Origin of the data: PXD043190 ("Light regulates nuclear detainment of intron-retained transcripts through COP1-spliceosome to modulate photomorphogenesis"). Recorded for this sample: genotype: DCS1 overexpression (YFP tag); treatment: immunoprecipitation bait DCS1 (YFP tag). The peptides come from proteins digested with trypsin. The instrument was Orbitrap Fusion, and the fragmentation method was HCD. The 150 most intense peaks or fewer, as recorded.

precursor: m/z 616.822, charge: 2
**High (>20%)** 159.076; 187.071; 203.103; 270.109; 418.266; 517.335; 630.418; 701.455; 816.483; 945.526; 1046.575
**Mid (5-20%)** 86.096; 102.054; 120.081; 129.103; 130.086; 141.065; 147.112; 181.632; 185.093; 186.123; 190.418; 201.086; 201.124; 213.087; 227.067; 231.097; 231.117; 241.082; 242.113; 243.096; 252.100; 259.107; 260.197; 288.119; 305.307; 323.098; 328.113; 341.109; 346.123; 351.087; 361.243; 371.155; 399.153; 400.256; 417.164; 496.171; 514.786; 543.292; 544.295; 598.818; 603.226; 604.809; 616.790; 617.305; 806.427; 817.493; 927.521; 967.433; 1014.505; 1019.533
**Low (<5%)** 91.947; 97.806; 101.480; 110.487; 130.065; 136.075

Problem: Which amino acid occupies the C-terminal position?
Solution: Residue: lysine (K).

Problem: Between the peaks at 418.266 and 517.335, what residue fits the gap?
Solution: The gap amounts to 99.069; the matching residue is valine (V) at residue mass 99.068.

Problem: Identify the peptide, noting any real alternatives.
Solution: DATEDAIVGTLK
Confidence: 99%

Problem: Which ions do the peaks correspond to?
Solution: imm. L/I at 86.096, imm. E at 102.054, y1-H2O at 129.103, y1-NH3 at 130.086, y1 at 147.112, a2 at 159.076, b2 at 187.071, int TE-CO at 203.103, int TE-H2O at 213.087, int TE at 231.097, y2 at 260.197, b3-H2O at 270.109, b3 at 288.119, int TED-H2O at 328.113, int TED at 346.123, y3 at 361.243, b4-H2O at 399.153, y4-H2O at 400.256, b4 at 417.164, y4 at 418.266, y10-H2O^2 at 514.786, y5 at 517.335, b6 at 603.226, y6 at 630.418, y7 at 701.455, y8 at 816.483, y8 13C at 817.493, y9-H2O at 927.521, y9 at 945.526, y10 at 1046.575

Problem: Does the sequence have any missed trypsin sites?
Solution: The peptide contains none.

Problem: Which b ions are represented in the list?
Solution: b2, b3, b4 and b6.